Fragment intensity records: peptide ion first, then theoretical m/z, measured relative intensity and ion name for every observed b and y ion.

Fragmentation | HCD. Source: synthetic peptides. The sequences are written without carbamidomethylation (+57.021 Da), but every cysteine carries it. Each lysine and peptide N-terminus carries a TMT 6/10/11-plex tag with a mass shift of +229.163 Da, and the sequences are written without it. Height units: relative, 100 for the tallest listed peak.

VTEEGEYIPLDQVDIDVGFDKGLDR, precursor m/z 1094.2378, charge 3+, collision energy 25
409.258 100.0 y5++
618.351 100.0 y9++
732.406 50.0 y11++
903.483 50.0 y14++
1150.583 50.0 b8

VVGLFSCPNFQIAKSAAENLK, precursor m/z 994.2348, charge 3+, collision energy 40
329.239 100.0 b1
376.276 49.0 y1
428.307 46.0 b2
485.328 66.0 b3
489.360 19.0 y2
598.413 65.0 b4
603.403 27.0 y3
659.908 8.0 y8++
695.427 9.0 y9++
732.445 16.0 y4
745.481 44.0 b5
751.969 8.0 y10++
803.482 23.0 y5
815.998 5.0 y11++
832.513 33.0 b6
874.520 21.0 y6
889.532 6.0 y12++
946.554 6.0 y13++
961.552 43.0 y7
992.544 42.0 b7
995.080 19.0 y14++
1010.576 6.0 b14++
1054.092 3.0 b15++
1075.096 5.0 y15++
1089.596 3.0 b8
1118.612 5.0 y16++
1125.130 1.0 b17++
1189.651 3.0 b18++
1192.146 4.0 y17++
1203.639 13.0 b9
1246.672 2.0 b19++
1248.688 2.0 y18++
1277.199 4.0 y19++
1318.809 14.0 y8
1326.733 2.0 y20++
1350.708 5.0 b10
1389.847 18.0 y9
1478.766 6.0 b11
1502.931 7.0 y10
1591.850 2.0 b12
1630.989 3.0 y11
1662.888 2.0 b13
1989.153 2.0 y14

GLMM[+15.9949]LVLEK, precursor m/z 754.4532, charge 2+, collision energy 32
287.192 18.0 b1
376.276 100.0 y1
400.276 42.0 b2
505.318 49.0 y2
531.316 20.0 b3
618.402 61.0 y3
678.352 9.0 b4
717.471 51.0 y4
791.436 26.0 b5
830.555 28.0 y5
890.504 33.0 b6
977.590 9.0 y6
1003.588 21.0 b7
1108.631 14.0 y7
1132.631 32.0 b8